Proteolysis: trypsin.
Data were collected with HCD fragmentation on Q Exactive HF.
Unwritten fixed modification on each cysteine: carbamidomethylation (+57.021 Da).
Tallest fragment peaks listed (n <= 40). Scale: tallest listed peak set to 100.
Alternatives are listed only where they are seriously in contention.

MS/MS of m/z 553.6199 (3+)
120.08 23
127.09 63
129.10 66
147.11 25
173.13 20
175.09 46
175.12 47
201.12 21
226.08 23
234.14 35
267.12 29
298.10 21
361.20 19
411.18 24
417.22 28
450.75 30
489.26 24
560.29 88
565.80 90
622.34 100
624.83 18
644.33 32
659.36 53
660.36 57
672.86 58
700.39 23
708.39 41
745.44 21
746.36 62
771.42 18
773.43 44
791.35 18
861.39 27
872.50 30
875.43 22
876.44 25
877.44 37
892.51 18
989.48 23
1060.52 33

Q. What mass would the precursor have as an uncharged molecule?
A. Applying (m/z − 1.00728) × 3 yields 1657.838 Da.

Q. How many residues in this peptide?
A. Its length is 14 residues.

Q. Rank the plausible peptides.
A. ENATLTELRVDNQR
Conf.: confident, 99%
Other contenders: none

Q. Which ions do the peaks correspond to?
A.
m/z 175.12: y1
m/z 226.08: b2-H2O
m/z 417.22: y3
m/z 450.75: y7^2+
m/z 565.80: y9^2+
m/z 622.34: y10^2+
m/z 672.86: y11^2+
m/z 708.39: y12^2+

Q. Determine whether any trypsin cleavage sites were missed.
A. 1: after R9.

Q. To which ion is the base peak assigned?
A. Ion: y10^2+. m/z: 622.34. Corresponds to the last 10 residues (LTELRVDNQR), charge 2+.